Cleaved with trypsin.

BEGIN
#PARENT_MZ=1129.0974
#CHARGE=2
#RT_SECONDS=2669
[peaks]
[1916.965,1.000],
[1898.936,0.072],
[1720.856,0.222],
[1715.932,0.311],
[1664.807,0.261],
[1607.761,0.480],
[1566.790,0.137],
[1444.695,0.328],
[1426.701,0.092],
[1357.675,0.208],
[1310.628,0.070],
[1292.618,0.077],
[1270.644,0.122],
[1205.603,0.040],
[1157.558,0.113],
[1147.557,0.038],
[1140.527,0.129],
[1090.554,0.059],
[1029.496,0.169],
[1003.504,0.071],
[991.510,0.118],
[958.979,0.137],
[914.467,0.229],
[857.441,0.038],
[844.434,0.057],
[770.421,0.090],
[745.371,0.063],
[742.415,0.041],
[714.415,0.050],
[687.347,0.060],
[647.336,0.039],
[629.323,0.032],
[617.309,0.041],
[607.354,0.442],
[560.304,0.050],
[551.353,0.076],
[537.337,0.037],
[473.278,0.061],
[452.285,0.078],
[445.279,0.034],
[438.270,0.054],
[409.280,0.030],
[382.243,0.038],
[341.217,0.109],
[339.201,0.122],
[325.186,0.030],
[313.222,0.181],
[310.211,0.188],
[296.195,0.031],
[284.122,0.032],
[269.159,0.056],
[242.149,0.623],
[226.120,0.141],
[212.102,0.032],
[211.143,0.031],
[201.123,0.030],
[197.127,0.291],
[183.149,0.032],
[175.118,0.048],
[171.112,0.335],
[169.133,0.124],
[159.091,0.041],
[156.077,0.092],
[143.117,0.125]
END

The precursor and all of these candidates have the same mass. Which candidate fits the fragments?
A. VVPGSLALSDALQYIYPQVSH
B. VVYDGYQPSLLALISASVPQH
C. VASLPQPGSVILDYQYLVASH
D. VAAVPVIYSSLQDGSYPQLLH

Result: D, VAAVPVIYSSLQDGSYPQLLH.

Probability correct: 0.99
Matched peaks: y1 (156.08) | y2 (269.16) | y3 (382.24) | y5 (607.35) | y6 (770.42) | y7 (857.44) | y8 (914.47) | y9 (1029.50) | y10 (1157.56) | y11 (1270.64) | y12 (1357.68) | y13 (1444.70) | y14 (1607.76) | y15 (1720.86) | y17 (1916.97) | y17²⁺ (958.98) | b2 (171.11) | b3 (242.15) | b4 (341.22) | b5 (438.27) | b6 (537.34) | y10-NH3 (1140.53) | y13-H2O (1426.70) | y17-H2O (1898.94) | a2 (143.12) | a4 (313.22) | internal VP-CO (169.13) | internal VP (197.13) | internal SL (201.12) | internal VPV (296.20) | internal PVI (310.21) | internal PQL (339.20) | internal VPVI (409.28) | internal PQLL (452.29) | internal PVIYS (560.30) | internal PVIYSS (647.34)